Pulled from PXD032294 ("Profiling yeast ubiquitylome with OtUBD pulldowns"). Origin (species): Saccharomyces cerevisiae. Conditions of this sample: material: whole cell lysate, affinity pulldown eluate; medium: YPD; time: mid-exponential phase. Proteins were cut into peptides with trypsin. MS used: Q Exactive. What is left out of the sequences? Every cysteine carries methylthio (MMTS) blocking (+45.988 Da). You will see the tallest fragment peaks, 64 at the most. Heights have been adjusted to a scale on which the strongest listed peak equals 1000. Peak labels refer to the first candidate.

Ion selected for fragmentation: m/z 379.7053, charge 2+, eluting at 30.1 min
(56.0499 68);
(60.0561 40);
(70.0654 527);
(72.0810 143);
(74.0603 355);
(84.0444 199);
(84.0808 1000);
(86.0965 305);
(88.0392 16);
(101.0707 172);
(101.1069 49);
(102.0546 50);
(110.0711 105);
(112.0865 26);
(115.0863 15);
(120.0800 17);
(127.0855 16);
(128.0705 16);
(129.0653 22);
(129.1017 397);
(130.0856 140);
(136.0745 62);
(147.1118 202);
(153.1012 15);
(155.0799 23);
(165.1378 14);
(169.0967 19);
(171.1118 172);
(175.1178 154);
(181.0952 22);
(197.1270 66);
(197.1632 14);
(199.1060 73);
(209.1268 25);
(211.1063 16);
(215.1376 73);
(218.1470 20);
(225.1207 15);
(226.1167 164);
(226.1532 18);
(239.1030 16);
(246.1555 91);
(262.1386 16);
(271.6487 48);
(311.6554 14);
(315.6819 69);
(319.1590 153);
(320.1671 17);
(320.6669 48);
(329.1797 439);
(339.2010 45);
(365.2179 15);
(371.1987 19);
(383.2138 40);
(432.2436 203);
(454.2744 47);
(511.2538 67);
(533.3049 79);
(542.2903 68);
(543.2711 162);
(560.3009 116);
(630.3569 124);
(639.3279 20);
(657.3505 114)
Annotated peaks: y1 +K = 147.11; y2 +D = 262.14; y3 +G = 319.16; y4 +I = 432.24; y5 +Q = 560.30; y6 +P = 657.35; y6++ = 329.18; b2 +TP = 199.11; y1-H2O = 129.10; y1-NH3 = 130.09; y5-H2O = 542.29; y5-NH3 = 543.27; y5-H2O++ = 271.65; y6-NH3++ = 320.67; b2-H2O = 181.10; a1 = 74.06; a2 = 171.11; PQ internal = 226.12; PQI internal = 339.20; imm(P) = 70.07; imm(Q-NH3) = 84.04; imm(K-NH3) = 84.08; imm(L/I) = 86.10; imm(D) = 88.04; imm(Q) = 101.07; imm(K) = 101.11
Proposed peptide: TPQIGDK [99%]
Mods: none
Formula: C32H55N9O12
Error: -1.3 ppm
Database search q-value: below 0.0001
Order taken from the database: none